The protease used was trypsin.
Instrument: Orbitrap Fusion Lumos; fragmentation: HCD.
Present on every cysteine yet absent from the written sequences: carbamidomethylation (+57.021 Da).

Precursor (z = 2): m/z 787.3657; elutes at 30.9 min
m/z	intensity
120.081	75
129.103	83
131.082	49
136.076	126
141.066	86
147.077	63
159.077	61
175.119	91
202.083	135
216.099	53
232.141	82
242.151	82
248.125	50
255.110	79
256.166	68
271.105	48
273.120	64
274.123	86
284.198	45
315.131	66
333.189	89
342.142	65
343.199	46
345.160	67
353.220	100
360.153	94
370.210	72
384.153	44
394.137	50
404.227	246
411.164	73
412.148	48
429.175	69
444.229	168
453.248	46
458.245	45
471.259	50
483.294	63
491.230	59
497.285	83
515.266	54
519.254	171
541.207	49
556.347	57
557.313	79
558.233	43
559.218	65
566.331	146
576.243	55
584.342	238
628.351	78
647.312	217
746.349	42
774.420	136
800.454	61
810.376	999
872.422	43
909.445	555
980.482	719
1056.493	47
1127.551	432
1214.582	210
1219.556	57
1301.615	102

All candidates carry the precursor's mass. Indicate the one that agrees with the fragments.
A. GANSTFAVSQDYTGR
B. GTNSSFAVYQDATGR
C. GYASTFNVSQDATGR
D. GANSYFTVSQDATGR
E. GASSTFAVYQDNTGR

GTNSSFAVYQDATGR (B). Number of matched b and y ions: 3 for A, 15 for B, 6 for C, 6 for D and 4 for E.

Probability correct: 99%
Fragment annotation: 120.081 Imm-F, 131.082 a2, 136.076 Imm-Y, 141.066 b2-H2O, 159.077 b2, 175.119 y1, 202.083 int(NS), 216.099 int(TN), 232.141 y2, 255.110 b3-H2O, 273.120 b3, 315.131 int(QDA), 333.189 y3, 342.142 b4-H2O, 360.153 b4, 404.227 y4, 429.175 b5-H2O, 519.254 y5, 576.243 b6-H2O, 647.312 y6, 746.349 b8-H2O, 810.376 y7, 909.445 y8, 980.482 y9, 1127.551 y10, 1214.582 y11, 1301.615 y12